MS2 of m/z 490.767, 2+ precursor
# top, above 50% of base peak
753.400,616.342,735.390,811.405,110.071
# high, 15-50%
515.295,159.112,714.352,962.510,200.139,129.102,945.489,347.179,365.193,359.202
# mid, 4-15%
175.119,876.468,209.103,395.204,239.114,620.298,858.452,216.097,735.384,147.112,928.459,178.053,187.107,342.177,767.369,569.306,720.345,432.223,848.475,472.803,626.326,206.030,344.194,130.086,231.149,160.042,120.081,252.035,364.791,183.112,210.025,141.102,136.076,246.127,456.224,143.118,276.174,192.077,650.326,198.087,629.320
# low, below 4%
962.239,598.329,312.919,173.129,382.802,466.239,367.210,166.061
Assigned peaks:
y1	175.12
y3	359.20
y5	515.30
y6	616.34
y7	753.40
b3	365.19
b4	466.24
y3-NH3	342.18
y6-H2O	598.33
y7-H2O	735.39
y8-H2O	848.48
b3-H2O	347.18
b8-NH3 2+	395.20
a2	200.14
internal HT	239.11
immonium H	110.07
Peptide call: NLHTGVPSR
Conf.: 99%
PTMs: none
Elemental formula: C41H69N15O13
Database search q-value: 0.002
Precursor neutral mass: 979.519 Da
Order not shown by the fragments: N1-L2, G5-V6, P7-S8

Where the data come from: The biological source of the sample is Mus musculus. Conditions of this sample: material: testis; genotype: wild type; treatment: anti-DNALI1 immunoprecipitation; extract: anti-DNALI1 immunoprecipitate; method: Orbitrap Fusion HCD DDA. The sample was digested using trypsin. Processing: isotope clusters collapsed and converted to charge 1; other peaks left as measured.